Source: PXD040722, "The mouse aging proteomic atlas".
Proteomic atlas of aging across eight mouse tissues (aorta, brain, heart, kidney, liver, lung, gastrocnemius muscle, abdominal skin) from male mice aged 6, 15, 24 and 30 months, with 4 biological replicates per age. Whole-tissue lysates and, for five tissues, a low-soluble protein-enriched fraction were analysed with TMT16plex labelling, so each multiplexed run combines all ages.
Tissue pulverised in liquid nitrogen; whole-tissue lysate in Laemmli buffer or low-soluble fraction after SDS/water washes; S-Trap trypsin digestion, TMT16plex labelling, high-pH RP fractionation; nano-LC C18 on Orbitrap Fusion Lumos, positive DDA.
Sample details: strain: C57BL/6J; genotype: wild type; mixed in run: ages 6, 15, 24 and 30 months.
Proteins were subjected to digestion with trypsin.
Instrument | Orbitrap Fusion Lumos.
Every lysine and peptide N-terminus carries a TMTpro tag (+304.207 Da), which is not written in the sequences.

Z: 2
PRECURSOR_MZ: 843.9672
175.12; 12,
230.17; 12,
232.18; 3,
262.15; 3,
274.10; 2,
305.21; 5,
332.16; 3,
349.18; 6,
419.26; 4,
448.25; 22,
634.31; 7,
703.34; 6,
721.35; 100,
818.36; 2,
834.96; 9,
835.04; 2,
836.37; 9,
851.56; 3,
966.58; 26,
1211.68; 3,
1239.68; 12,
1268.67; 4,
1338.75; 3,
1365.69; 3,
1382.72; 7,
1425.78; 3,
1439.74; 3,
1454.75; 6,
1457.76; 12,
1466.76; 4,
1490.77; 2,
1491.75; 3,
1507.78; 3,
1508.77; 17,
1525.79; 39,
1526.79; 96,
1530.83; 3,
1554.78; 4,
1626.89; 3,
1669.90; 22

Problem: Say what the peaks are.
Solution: 175.12 [y1]; 262.15 [y2]; 274.10 [int. SGE]; 305.21 [tag ion]; 332.16 [y3-NH3]; 349.18 [y3]; 419.26 [b1]; 448.25 [y4]; 634.31 [y6]; 703.34 [y7-H2O]; 721.35 [y7]; 818.36 [y8-H2O]; 834.96 [parent-H2O²⁺]; 836.37 [y8]; 851.56 [b2]; 966.58 [b3]; 1211.68 [a6]; 1239.68 [b6]; 1268.67 [y9]; 1338.75 [b7]; 1425.78 [b8]

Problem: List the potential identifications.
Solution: NKDSGEVSSR
Probability correct: 0.99
Lower-ranked matches: none

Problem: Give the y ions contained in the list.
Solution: y1, y2, y3, y4, y6, y7, y8 and y9.

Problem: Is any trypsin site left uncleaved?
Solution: 1 (after K2).